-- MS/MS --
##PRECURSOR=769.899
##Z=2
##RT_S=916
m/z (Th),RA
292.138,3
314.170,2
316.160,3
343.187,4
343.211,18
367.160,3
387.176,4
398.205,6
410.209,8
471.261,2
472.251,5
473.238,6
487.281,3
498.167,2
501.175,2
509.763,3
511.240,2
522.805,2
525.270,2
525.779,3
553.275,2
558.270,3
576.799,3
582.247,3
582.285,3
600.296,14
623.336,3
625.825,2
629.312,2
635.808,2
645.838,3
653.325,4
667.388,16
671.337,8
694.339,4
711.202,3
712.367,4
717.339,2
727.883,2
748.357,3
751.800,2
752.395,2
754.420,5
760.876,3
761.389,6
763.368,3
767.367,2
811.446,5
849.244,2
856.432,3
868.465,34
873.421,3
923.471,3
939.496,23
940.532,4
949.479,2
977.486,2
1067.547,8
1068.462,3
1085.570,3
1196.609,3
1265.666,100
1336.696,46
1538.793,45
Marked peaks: 343.211 y3+; 398.205 internal APTQ; 471.261 y4+; 525.270 y11-H2O++; 525.779 y11-NH3++; 582.285 b6-H2O+; 600.296 b6+; 653.325 b7-H2O+; 667.388 y6+; 671.337 b7+; 754.420 y7+; 761.389 p-NH3++; 767.367 b9-H2O+; 811.446 y8+; 868.465 y9+; 939.496 y10+; 1067.547 y11+; 1196.609 b13+; 1265.666 y13+; 1336.696 y14+; 1538.793 p+
Candidate peptides: {"TTAPTQAGGSPVQPAR": "99%"}
PTMs: none
Theoretical neutral mass: 1537.7849 Da
Source protein: DNA 3'-5' helicase (BruAb1_1408, Q57C96)
Protein positions: 285-300
Taxon: Brucella abortus
Neutral mass: 1537.783 Da
Stretches of unproven order: P4-T5, P11-V12, P14-R16

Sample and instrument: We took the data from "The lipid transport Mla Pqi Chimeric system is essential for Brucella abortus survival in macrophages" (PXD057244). The sample derives from Brucella abortus. Experimental condition: material: cell lysate; extract: Strep-tag affinity pull-down of MpcA (MagStrep XT beads). Digestion of the proteins employed trypsin. Measured on timsTOF Pro.